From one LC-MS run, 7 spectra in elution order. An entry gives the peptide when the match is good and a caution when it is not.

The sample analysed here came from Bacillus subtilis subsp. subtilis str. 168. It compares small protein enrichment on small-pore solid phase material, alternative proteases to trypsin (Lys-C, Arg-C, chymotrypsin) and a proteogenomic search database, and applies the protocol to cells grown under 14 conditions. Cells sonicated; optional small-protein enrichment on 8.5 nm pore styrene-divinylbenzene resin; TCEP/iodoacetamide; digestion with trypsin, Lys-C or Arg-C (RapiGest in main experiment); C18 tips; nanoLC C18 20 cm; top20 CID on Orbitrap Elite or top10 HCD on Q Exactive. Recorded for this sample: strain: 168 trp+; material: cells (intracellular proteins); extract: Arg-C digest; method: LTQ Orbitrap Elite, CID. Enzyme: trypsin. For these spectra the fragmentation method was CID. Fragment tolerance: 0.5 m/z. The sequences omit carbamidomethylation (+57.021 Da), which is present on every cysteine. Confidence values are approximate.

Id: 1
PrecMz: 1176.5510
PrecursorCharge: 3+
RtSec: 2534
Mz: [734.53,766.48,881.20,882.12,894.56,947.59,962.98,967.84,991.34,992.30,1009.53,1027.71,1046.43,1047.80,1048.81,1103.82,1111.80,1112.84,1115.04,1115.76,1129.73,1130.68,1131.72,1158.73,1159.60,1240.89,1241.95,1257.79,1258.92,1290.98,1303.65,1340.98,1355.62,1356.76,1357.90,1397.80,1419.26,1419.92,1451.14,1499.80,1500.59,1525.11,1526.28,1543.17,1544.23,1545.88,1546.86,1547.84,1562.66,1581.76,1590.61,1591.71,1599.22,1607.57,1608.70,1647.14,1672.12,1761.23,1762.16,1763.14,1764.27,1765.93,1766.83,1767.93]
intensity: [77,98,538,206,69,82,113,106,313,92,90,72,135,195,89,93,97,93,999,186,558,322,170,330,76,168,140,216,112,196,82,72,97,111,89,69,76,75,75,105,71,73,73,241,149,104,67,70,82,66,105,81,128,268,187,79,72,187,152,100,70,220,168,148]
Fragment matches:
* 734.53 = y8
* 881.20 = y17^2+
* 947.59 = b8
* 962.98 = y18^2+
* 991.34 = y19^2+
* 1046.43 = b9
* 1047.80 = y20^2+
* 1115.04 = y30^3+
* 1129.73 = y12
* 1130.68 = y12 isotope
* 1257.79 = y13
* 1258.92 = y13 isotope
* 1290.98 = y24^2+
* 1340.98 = b23^2+
* 1355.62 = y25^2+
* 1356.76 = y14
* 1357.90 = y14 isotope
* 1419.92 = y26^2+
* 1499.80 = y27^2+
* 1543.17 = y28^2+
* 1562.66 = b28^2+
* 1581.76 = b29-H2O^2+
* 1672.12 = y30^2+
Shortlist:
1) SPKESCEEVEQ(deam)ELGYPCFVKPANLGSSVGISK isolated at M+1 [low, 40%]
2) SPKESCEEVEQELGYPCFVKPAN(deam)LGSSVGISK isolated at M+1 [very low, 35%]
3) SPKESCEEVEQ(deam)ELGYPCFVKPAN(deam)LGSSVGISK [very low, 10%]
4) something else [very low, 15%]
A deamidated peptide is hard to tell from a heavier isotope of the unmodified one.

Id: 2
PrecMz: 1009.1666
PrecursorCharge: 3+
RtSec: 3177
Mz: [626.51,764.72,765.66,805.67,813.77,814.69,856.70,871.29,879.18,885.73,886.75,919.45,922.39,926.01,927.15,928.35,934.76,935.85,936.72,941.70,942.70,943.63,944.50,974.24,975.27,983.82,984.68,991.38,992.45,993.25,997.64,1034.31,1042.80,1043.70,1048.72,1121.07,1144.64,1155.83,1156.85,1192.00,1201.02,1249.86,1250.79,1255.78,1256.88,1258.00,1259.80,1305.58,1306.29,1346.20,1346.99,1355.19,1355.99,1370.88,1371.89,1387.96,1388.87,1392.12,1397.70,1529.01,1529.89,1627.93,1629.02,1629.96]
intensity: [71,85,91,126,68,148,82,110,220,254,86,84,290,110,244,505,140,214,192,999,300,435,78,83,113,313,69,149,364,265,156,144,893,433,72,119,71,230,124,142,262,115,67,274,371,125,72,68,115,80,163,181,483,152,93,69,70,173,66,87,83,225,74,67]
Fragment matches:
* 885.73 = b16^2+
* 927.15 = b17-H2O^2+
* 928.35 = y26^3+
* 941.70 = y9
* 942.70 = y9 isotope
* 983.82 = b18-H2O^2+
* 992.45 = b18^2+
* 1034.31 = b19-H2O^2+
* 1042.80 = y10
* 1043.70 = y10 isotope
* 1121.07 = y21^2+
* 1155.83 = y11
* 1156.85 = y11 isotope
* 1192.00 = b22^2+ or y22-H2O^2+
* 1201.02 = y22^2+
* 1256.88 = y12
* 1258.00 = y12 isotope
* 1346.20 = b25-H2O^2+
* 1355.19 = b25^2+
* 1392.12 = y26^2+
* 1397.70 = b12
Shortlist:
1) Q(deam)NPGEVCPAKWEEGGETLTPSLDLVGKI [very low, 35%]
2) QN(deam)PGEVCPAKWEEGGETLTPSLDLVGKI [very low, 15%]
3) something else [low, 50%]
Positional isomers that this scan does not fully resolve.

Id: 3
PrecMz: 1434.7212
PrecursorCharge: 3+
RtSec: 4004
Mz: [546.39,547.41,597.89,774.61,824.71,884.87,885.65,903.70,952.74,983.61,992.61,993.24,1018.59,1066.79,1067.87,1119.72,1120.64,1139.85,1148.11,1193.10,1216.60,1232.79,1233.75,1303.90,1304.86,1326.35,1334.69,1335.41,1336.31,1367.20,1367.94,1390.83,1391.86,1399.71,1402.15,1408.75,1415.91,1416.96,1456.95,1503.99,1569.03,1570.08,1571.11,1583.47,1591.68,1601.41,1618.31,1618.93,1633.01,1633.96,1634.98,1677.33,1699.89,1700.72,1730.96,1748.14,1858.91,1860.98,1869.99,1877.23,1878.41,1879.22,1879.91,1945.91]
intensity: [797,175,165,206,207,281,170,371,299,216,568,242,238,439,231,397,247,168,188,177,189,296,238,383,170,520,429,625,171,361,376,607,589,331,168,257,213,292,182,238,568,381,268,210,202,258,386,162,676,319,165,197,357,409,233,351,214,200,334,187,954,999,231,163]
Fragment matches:
* 546.39 = y5
* 547.41 = y5 isotope
* 774.61 = y7
* 824.71 = b7
* 903.70 = y8
* 952.74 = b9
* 992.61 = b19^2+
* 1018.59 = y9
* 1066.79 = b10
* 1067.87 = b10 isotope
* 1119.72 = y10
* 1120.64 = y10 isotope
* 1139.85 = a11
* 1232.79 = y11
* 1233.75 = y11 isotope
* 1303.90 = y12
* 1304.86 = y12 isotope
* 1335.41 = b25^2+
* 1367.20 = y25^2+
* 1390.83 = y13
* 1391.86 = y13 isotope
* 1399.71 = b26^2+
* 1415.91 = y26-H2O^2+
* 1503.99 = y14
* 1569.03 = b15
* 1570.08 = b15 isotope
* 1618.31 = y30^2+
* 1633.01 = y15
* 1633.96 = y15 isotope
* 1699.89 = b32^2+
* 1748.14 = y16
* 1858.91 = y17-H2O
* 1877.23 = y17
* 1878.41 = b35^2+
Shortlist:
1) VRELVVQAGNTGTQDKATDLQSIQ(deam)DEISALTDEIDGISNR isolated at M+1 [low, 60%]
2) VRELVVQAGN(deam)TGTQDKATDLQSIQDEISALTDEIDGISNR isolated at M+1 [very low, 30%]

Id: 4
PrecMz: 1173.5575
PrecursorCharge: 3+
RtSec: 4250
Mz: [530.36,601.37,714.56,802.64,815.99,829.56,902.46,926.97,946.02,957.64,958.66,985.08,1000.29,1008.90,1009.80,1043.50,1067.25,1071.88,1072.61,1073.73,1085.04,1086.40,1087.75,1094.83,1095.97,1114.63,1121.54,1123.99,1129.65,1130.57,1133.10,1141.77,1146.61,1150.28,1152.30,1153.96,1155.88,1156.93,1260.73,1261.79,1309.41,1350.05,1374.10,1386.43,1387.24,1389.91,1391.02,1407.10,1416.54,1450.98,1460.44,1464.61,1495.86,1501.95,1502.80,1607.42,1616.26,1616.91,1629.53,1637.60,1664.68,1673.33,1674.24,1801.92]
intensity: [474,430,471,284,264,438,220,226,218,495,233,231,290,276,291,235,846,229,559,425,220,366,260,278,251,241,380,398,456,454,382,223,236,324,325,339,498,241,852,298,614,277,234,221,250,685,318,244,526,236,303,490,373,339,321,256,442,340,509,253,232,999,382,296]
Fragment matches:
* 530.36 = y4
* 601.37 = y5
* 714.56 = y6
* 802.64 = y14^2+
* 829.56 = y7
* 902.46 = b8
* 957.64 = y8
* 1000.29 = b18-H2O^2+
* 1009.80 = y18^2+
* 1067.25 = y19^2+
* 1072.61 = y9
* 1073.73 = y9 isotope
* 1114.63 = y20-H2O^2+
* 1123.99 = y20^2+
* 1260.73 = y11
* 1261.79 = y11 isotope
* 1309.41 = y23^2+
* 1389.91 = y12
* 1391.02 = y12 isotope
* 1416.54 = y25^2+
* 1450.98 = b26-H2O^2+
* 1502.80 = y13
* 1607.42 = b29-H2O^2+
* 1616.26 = b29^2+
* 1801.92 = b16
Shortlist:
1) MSDLLQDVNQQ(deam)LDQTANTLESTDQDIANQIR [very low, 20%]
2) MSDLLQDVN(deam)QQLDQTANTLESTDQDIANQIR [very low, 20%]
3) MSDLLQDVNQQLDQTAN(deam)TLESTDQDIANQIR [very low, 20%]
4) MSDLLQDVNQQLDQ(deam)TANTLESTDQDIANQIR [very low, 20%]
5) something else [very low, 20%]
Positional isomers that this scan does not fully resolve.

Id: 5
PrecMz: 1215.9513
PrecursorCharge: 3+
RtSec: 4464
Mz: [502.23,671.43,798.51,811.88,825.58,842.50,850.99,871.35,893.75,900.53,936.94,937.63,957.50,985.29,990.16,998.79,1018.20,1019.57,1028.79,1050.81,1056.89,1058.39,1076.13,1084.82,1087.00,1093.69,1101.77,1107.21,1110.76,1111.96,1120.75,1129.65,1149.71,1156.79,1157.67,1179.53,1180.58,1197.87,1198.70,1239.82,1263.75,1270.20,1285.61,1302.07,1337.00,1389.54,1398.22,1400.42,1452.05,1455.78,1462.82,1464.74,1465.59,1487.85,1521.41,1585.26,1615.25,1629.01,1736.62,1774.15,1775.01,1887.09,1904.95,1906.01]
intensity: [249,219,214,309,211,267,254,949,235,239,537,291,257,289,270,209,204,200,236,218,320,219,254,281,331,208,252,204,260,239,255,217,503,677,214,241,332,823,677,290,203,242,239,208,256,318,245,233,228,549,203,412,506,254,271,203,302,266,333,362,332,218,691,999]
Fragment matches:
* 502.23 = y4
* 825.58 = y7-NH3
* 842.50 = y7
* 957.50 = y8
* 1179.53 = y23^2+ or b25-H2O^2+
* 1285.61 = y25^2+
* 1464.74 = y29^2+
* 1521.41 = y30^2+
* 1736.62 = b35^2+
* 1774.15 = b19
* 1775.01 = b19 isotope
* 1887.09 = b20-H2O
* 1904.95 = b20
* 1906.01 = b20 isotope
Shortlist:
1) SMGITDLPGGFVLTGGQAAMPGVMSLAQ(deam)DVLQNNVR [very low, 35%]
2) SMGITDLPGGFVLTGGQ(deam)AAMPGVMSLAQDVLQNNVR [very low, 15%]
3) SMGITDLPGGFVLTGGQAAMPGVMSLAQDVLQNNVR isolated at M+1 [very low, 15%]
4) something else [very low, 35%]

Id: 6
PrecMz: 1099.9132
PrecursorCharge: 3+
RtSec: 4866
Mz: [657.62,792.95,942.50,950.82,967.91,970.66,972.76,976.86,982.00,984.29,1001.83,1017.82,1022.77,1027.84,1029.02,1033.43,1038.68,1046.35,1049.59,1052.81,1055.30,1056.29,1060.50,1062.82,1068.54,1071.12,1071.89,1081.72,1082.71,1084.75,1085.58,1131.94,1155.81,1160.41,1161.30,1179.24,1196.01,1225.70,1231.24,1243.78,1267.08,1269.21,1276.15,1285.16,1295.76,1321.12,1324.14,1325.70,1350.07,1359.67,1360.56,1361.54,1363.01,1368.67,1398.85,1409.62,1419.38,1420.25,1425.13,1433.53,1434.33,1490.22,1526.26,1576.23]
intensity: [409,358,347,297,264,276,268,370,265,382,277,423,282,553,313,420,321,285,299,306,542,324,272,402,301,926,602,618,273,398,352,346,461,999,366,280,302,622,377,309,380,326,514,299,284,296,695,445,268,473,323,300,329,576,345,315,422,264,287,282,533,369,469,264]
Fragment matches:
* 657.62 = y7
* 1027.84 = y20^2+
* 1071.12 = y21^2+
* 1285.16 = b24^2+
* 1321.12 = b25^2+
* 1398.85 = b27^2+
* 1576.23 = b31^2+
Shortlist:
1) GNQMPDDVN(deam)ALSPQIIIGAQYIQTAGVALGLK isolated at M+1 [very low, 15%]
2) GNQMPDDVNALSPQIIIGAQ(deam)YIQTAGVALGLK isolated at M+1 [very low, 10%]
3) something else [moderate, 75%]

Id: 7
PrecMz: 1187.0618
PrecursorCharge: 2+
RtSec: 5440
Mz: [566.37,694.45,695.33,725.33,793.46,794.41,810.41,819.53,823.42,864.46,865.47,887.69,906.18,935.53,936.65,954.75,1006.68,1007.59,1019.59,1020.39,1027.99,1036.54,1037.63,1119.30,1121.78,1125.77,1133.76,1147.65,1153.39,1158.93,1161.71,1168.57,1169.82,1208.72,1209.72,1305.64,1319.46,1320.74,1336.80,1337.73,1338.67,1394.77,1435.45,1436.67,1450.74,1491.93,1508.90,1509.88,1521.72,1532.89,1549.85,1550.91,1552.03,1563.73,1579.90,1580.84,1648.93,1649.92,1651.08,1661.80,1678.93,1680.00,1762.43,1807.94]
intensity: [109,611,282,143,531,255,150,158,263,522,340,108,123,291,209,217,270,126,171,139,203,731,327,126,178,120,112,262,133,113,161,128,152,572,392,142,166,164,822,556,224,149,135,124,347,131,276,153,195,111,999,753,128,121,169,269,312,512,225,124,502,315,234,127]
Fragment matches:
* 566.37 = y4
* 694.45 = y5
* 695.33 = y5 isotope
* 793.46 = y6
* 794.41 = y6 isotope
* 823.42 = b7
* 864.46 = y7
* 865.47 = y7 isotope
* 935.53 = y8
* 936.65 = y8 isotope
* 1006.68 = y9
* 1007.59 = y9 isotope
* 1019.59 = b9-NH3
* 1036.54 = b9
* 1037.63 = b9 isotope
* 1121.78 = y10
* 1147.65 = b10-H2O
* 1208.72 = y11
* 1209.72 = y11 isotope
* 1320.74 = y12-NH3
* 1337.73 = y12
* 1338.67 = y12 isotope
* 1563.73 = b15-NH3
* 1580.84 = b15
* 1649.92 = y15
* 1651.08 = y15 isotope
* 1807.94 = b17
Shortlist:
1) DGFYQIVNVQ(deam)SDAAAVQEFDR [low, 55%]
2) DGFYQIVNVQSDAAAVQEFDR isolated at M+1 [very low, 15%]
3) DGFYQIVN(deam)VQSDAAAVQEFDR [very low, 15%]
4) DGFYQ(deam)IVNVQSDAAAVQEFDR [very low, 10%]